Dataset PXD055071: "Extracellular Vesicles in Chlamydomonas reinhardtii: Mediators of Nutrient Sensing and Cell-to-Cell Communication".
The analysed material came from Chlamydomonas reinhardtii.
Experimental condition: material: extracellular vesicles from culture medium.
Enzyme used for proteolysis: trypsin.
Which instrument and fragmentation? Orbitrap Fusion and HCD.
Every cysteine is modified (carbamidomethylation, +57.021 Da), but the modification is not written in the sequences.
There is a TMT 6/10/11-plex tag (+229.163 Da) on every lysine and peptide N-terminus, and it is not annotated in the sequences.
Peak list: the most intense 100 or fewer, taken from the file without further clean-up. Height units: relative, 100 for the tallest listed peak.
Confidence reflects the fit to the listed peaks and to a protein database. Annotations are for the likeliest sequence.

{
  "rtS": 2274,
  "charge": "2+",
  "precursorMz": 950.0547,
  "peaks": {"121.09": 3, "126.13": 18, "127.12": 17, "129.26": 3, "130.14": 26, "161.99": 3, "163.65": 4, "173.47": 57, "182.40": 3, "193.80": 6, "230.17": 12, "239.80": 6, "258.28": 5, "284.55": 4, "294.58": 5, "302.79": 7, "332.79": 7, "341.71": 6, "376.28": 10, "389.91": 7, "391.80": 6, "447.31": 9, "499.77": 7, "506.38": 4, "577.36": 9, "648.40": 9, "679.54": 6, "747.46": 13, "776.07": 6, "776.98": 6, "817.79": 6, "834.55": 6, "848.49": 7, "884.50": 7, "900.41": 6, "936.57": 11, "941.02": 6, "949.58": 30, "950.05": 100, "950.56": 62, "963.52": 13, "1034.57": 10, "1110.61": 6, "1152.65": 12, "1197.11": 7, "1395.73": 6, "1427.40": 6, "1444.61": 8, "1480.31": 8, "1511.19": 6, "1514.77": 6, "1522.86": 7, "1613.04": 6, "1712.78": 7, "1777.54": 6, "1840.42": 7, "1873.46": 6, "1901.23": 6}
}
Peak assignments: reporter ion at 126.13, reporter ion at 127.12, reporter ion at 130.14, whole tag at 230.17, y1 at 376.28, y2 at 447.31, b3 at 577.36, b4 at 648.40, b5 at 747.46, b6 at 848.49, y7 at 936.57, precursor++ at 950.05, precursor++ isotope at 950.56, b7 at 963.52, b8 at 1034.57, y9 at 1152.65, y13 at 1522.86
Candidate peptides:
1. FLSAVTDAFTAVAK - 99%
Elemental formula: C83[13C]8H145N17[15N]2O24
Theoretical neutral mass: 1898.0919 Da
Error: +1.6 ppm
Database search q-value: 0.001
Protein match: EF-hand domain-containing protein (CHLRE_03g200000v5, A8IXR2)